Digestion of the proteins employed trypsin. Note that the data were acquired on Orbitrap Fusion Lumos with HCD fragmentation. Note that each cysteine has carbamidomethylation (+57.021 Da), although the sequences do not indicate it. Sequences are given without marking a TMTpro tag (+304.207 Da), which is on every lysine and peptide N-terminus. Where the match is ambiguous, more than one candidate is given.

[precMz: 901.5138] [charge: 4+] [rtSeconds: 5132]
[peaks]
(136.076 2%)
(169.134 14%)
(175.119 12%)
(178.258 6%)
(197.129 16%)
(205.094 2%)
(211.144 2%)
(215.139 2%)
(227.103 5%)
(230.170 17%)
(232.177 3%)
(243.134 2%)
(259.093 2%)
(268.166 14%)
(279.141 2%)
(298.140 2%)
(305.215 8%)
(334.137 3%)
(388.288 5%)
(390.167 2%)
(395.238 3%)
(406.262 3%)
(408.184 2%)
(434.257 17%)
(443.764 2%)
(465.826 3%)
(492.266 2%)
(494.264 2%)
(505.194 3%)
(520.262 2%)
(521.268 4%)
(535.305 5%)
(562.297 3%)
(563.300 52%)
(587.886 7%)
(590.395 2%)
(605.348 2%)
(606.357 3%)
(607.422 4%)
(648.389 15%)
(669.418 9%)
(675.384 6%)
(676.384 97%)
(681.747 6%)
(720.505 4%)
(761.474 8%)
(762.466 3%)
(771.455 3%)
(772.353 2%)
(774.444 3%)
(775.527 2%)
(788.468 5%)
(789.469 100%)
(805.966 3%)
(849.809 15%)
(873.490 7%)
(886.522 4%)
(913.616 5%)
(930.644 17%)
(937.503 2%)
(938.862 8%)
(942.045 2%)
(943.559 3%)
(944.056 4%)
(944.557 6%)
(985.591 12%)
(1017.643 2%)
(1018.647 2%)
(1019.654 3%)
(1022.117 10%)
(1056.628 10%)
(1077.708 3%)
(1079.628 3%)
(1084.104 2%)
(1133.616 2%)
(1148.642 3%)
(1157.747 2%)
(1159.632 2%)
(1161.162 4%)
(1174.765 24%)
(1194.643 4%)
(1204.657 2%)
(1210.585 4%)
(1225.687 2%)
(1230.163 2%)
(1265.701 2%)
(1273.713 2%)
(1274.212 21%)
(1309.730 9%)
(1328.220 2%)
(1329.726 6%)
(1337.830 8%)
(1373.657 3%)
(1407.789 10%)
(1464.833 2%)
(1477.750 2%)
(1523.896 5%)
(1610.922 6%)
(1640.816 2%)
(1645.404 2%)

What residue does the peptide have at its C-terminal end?
Residue: arginine (R).

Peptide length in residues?
Peptide length = 23 residues.

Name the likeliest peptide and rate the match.
EEIIPVAPEYDKSGEYPFPLIKR
Conf.: very strong, 99%

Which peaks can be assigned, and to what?
b4 = 789.47; b3 = 676.38; b2 = 563.30; y7 = 1174.77; y16++ = 1274.21; y5 = 930.64; b1 = 434.26; internal-PV = 197.13; a3 = 648.39; y16+++ = 849.81; internal-PV-CO = 169.13; internal-PVA = 268.17; b6 = 985.59; y1 = 175.12; b7 = 1056.63; y12++ = 1022.12; y19++ = 1407.79; y17++ = 1309.73; y8++ = 669.42; y8 = 1337.83; a4 = 761.47; cleaved tag = 305.22; y19+++ = 938.86; y7++ = 587.89; y17+++ = 873.49; y12+++ = 681.75; y11 = 1610.92; y5-NH3 = 913.62; y10 = 1523.90; a2 = 535.31; internal-PE = 227.10; y2 = 607.42; b5 = 886.52; y3 = 720.51; y14++ = 1161.16; y6 = 1077.71; y14+++ = 774.44; b4-H2O = 771.46; internal-PEYD = 505.19; a1 = 406.26; y13++ = 1079.63; y11++ = 805.97; y5++ = 465.83; immonium Y = 136.08; y2-NH3 = 590.40; b15++ = 1133.62; internal-EI-CO = 215.14; internal-PEYDK = 937.50; y7-NH3 = 1157.75; y15++ = 1225.69; internal-PEY = 390.17; internal-EI = 243.13; internal-PVAPE = 494.26; y16-NH3++ = 1265.70; internal-IP = 211.14; internal-APE = 298.14

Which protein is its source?
Medium-chain specific acyl-CoA dehydrogenase, mitochondrial (Acadm, P45952), residues 58 to 80.